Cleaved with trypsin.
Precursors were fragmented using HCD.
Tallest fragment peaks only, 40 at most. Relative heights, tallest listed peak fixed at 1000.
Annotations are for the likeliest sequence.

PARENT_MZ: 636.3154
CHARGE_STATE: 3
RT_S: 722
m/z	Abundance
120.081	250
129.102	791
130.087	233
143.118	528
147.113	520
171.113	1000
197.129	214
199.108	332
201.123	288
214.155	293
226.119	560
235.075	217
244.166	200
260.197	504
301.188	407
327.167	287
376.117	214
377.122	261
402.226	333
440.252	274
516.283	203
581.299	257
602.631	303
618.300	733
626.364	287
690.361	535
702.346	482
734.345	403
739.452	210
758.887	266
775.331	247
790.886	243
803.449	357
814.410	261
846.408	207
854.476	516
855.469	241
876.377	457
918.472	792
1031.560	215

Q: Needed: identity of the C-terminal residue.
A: Lysine (K).

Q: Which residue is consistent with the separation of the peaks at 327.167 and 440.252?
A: Measured gap 113.085 versus residue mass 113.084: a match to leucine or isoleucine (L/I).

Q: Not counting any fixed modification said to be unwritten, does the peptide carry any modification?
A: Yep: oxidation on M6 and oxidation on M13.

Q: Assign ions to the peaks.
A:
mz,ion
147.113,y1 +K
244.166,y2 +P
301.188,y3 +G
690.361,y6 +NM(+15.99)K
803.449,y7 +L
402.226,y7²⁺
918.472,y8 +D
1031.560,y9 +I
516.283,y9²⁺
734.345,y13²⁺
790.886,y14²⁺ +I
602.631,y16³⁺ +PQ
199.108,b2 +TP
327.167,b3 +Q
440.252,b4 +I
876.377,b8
129.102,y1-H2O
130.087,y1-NH3
626.364,y6-CH4SO
739.452,y7-CH4SO
854.476,y8-CH4SO
702.346,y13-CH4SO²⁺
758.887,y14-CH4SO²⁺
846.408,y15-NH3²⁺
171.113,a2
201.123,int(IS)
226.119,int(PQ)
235.075,int(SM(+15.99))

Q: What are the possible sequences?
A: TPQISM(+15.99)SDIDLNM(+15.99)KGPK [firm]